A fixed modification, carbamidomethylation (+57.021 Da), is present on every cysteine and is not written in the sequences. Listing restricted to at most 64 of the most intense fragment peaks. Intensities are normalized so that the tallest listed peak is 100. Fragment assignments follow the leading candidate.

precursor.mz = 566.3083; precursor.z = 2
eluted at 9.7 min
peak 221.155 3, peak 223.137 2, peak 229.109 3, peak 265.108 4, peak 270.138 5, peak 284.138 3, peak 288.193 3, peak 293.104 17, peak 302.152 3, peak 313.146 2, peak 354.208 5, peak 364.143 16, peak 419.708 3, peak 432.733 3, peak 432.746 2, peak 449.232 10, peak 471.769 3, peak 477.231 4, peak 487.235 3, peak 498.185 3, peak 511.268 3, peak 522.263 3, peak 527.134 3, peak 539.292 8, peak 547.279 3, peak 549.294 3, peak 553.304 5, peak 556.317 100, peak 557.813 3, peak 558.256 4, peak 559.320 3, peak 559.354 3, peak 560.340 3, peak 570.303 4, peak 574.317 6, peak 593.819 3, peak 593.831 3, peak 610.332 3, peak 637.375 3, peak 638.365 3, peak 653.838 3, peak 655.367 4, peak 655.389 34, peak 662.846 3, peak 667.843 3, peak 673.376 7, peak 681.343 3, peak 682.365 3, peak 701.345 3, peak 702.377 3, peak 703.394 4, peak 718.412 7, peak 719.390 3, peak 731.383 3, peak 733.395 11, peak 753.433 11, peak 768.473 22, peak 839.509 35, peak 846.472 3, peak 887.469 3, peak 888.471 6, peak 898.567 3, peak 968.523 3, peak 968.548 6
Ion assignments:
y5	556.317
y6	655.389
y7	768.473
y8	839.509
y9	968.548
b3	364.143
b4	477.231
y5-NH3	539.292
y6-NH3	638.365
Possible identities: {"YEALVPGNIR": 0.99}
Mods: none | Error: -5.6 ppm | Explained intensity: 51% | Backbone bonds with an ion: 5 of 9 | Protein match: Adenylate kinase 9 (Ak9, G3UYQ4) | Location: 1723-1732 | Observed mass: 1130.602 Da | Order not fixed by the main ion series: P6-R10

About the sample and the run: The biological material was derived from Mus musculus. The sample: method: nanoLC-MS/MS, timsTOF Pro. Enzyme used for proteolysis: trypsin.